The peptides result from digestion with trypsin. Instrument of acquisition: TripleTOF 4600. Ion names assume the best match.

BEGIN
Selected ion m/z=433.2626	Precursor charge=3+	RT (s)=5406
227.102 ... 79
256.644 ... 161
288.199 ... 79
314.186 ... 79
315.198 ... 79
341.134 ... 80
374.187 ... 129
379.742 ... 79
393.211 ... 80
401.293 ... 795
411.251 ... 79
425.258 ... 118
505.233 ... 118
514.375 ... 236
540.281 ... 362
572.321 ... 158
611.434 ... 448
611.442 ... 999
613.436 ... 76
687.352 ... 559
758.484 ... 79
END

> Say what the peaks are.
| m/z | ion |
|---|---|
| 401.293 | y3 |
| 687.352 | b6 |
| 611.434 | y5 |
| 540.281 | b5 |
| 514.375 | y4 |
| 227.102 | internal PE |
| 288.199 | y2 |
| 314.186 | b3 |
| 758.484 | y6 |

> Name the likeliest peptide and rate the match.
{"KANPEFPILIR": 0.99}

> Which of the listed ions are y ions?
y2, y3, y4, y5 and y6.